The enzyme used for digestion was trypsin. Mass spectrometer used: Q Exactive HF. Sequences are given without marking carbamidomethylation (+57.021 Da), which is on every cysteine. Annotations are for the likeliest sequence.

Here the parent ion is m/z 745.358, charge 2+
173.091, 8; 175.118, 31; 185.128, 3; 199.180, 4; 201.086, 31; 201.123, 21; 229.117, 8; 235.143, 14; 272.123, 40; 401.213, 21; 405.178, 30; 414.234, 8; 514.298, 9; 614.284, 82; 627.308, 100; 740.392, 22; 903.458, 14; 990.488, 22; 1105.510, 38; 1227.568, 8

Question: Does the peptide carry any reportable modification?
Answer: Negative.

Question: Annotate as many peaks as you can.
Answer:
mz,ion
175.118,y1
401.213,y3
627.308,y5
740.392,y6
903.458,y7
990.488,y8
1105.510,y9
201.086,b2
272.123,b3
173.091,a2
185.128,int(AL)
201.123,int(LD-CO)
229.117,int(LD)

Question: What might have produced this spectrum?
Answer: AEALDSYIPEPER
Probability correct: 0.99
Not ruled out: none

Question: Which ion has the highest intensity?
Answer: m/z 627.308: y5, the last 5 residues (PEPER), charge 1+.

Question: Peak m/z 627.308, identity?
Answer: The peak at m/z 627.308 is assigned to y5, which represents the last 5 residues (PEPER), charge 1+.